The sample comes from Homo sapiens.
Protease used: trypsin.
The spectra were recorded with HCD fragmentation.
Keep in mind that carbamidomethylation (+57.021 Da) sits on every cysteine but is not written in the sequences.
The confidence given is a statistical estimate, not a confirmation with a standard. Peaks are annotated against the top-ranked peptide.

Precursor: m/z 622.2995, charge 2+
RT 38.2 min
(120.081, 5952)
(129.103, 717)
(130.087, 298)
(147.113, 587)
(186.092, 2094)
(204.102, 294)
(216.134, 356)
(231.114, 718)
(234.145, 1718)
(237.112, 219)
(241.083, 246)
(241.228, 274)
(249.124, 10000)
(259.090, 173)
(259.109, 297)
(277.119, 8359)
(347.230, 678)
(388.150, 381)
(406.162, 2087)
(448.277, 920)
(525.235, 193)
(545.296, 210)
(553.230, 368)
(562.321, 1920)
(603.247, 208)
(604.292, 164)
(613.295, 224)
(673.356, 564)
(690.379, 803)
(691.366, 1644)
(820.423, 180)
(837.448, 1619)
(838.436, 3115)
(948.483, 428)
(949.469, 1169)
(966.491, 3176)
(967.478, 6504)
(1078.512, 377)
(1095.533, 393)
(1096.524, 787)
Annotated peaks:
- 120.08: imm(F)
- 129.10: y1-H2O
- 130.09: y1-NH3
- 147.11: y1
- 216.13: y2-H2O
- 234.15: y2
- 249.12: a2
- 259.11: b2-H2O
- 277.12: b2
- 347.23: y3
- 388.15: b3-H2O
- 406.16: b3
- 448.28: y4
- 525.24: a4
- 545.30: y5-NH3
- 553.23: b4
- 562.32: y5
- 613.30: p-H2O^2
- 673.36: y6-H2O
- 691.37: y6
- 820.42: y7-H2O
- 838.44: y7
- 949.47: y8-H2O
- 967.48: y8
- 1078.51: y9-H2O
- 1096.52: y9
Ranking:
* FEEFQ(deam)NTLSK - 60%
* FEEFQNTLSK as its M+1 isotope - 40%
The 1 Da shift has two readings: isotope or deamidation.
Protein's organism: Homo sapiens
Neutral mass: 1242.584 Da